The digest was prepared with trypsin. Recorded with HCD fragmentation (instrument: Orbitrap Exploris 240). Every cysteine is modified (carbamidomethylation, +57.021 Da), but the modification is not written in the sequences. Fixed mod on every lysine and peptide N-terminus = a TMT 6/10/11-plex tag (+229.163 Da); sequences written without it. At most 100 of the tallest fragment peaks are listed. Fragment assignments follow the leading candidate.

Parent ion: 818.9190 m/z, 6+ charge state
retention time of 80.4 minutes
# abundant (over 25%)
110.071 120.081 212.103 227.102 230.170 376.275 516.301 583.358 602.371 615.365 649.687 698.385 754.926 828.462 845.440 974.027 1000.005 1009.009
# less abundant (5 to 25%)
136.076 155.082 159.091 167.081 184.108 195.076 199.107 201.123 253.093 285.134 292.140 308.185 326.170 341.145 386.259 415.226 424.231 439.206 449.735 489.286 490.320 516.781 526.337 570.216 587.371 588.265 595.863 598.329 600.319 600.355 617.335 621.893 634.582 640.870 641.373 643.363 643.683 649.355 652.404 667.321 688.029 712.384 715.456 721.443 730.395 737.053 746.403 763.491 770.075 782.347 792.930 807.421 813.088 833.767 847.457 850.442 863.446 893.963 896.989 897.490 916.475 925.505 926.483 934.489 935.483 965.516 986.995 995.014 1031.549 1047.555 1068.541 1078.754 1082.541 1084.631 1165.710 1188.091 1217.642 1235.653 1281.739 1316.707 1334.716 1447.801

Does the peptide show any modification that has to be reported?
No, none to report.

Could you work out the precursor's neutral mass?
4907.470 Da, i.e. (m/z − 1.00728) × 6.

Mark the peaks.
y1	376.275
y5^2	526.337
y6	1165.710
y6^2	583.358
y7^2	640.870
y8^2	698.385
y9^2	754.926
y10^2	828.462
y11^2	896.989
y11^3	598.329
y12^2	925.505
y12^3	617.335
y13^2	974.027
y13^3	649.687
y14^2	1031.549
y14^3	688.029
y15^3	737.053
y16^3	770.075
y17^3	813.088
y18^3	845.440
b3	516.301
b4	615.365
b5	746.403
b6	847.457
b7	934.489
b10	1235.653
b11	1334.716
b12	1447.801
b13^2	792.930
b14^2	850.442
b15^2	893.963
b17^2	1009.009
b18^2	1082.541
b20^2	1188.091
y13-NH3^2	965.516
b7-H2O	916.475
b10-H2O	1217.642
b11-H2O	1316.707
b16-H2O^2	935.483
b17-H2O^2	1000.005
a4	587.371
internal-PG	155.082
internal-PN-CO	184.108
internal-PE-CO	199.107
internal-SL	201.123
internal-PN	212.103
internal-PE	227.102
internal-HD	253.093
internal-HF	285.134
internal-PGH	292.140
internal-PEV	326.170
internal-NPE	341.145
internal-PGHF	439.206
internal-PEVFD	588.265
internal-PGHFLD	667.321
imm. H	110.071
imm. F	120.081
cleaved tag	230.170
y7^2+i	641.373
y11^2+i	897.490

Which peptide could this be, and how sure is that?
1) GTQVMTSLTSVLHDSTEFPNPEVFDPGHFLDDNGNFKK 0.99

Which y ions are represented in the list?
y1, y5, y6, y7, y8, y9, y10, y11, y12, y13, y14, y15, y16, y17 and y18.

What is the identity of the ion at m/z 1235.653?
The annotation at m/z 1235.653 is b10, which stands for the first 10 residues (GTQVMTSLTS), charge 1+.